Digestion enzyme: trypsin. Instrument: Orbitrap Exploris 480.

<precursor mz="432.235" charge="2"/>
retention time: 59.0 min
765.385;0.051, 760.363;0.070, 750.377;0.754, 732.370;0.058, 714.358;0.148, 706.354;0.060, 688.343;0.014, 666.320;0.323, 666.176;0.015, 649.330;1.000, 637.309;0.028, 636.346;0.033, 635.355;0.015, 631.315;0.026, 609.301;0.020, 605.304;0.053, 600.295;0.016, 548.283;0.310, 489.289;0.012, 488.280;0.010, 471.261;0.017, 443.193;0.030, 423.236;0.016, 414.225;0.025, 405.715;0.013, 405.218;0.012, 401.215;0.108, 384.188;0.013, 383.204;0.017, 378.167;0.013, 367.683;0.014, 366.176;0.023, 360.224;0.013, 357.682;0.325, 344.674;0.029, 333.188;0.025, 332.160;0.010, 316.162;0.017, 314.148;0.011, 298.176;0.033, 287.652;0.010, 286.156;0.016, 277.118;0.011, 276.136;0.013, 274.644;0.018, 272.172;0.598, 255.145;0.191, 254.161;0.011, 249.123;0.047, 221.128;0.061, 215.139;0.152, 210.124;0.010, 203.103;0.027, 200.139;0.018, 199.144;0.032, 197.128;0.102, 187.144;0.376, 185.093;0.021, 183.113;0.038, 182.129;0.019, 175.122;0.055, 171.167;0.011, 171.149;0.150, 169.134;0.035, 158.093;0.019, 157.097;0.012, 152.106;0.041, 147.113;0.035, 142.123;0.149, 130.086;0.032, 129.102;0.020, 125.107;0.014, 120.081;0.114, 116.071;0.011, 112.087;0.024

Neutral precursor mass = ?
A neutral mass of 862.455 Da follows from (m/z − 1.00728) × 2.

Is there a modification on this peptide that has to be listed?
No modification to report.

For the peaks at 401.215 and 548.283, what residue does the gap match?
The spacing comes out at 147.068. That corresponds to phenylalanine (F), residue mass 147.068.

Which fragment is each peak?
112.087	R-NH3 immonium
120.081	F immonium
158.093	y1-NH3
185.093	internal-TT-H2O
187.144	a2
197.128	b2-H2O
203.103	internal-TT
215.139	b2
221.128	internal-TF-CO
249.123	internal-TF
254.161	y2-H2O
255.145	y2-NH3
272.172	y2
274.644	y4++
277.118	internal-FE
298.176	b3-H2O
316.162	y5-H2O++
378.167	internal-TFE
383.204	y3-H2O
384.188	y3-NH3
401.215	y3
548.283	y4
631.315	y5-H2O
649.330	y5
732.370	y6-H2O
750.377	y6

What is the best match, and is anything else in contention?
ITTFEPR (firm, 99%)
Another precursor seems to contribute: VVGFETGR, 2+, precursor 432.73. Ions: b2 199.144, y3 333.188, y5 609.301, y6 666.320, y7 765.385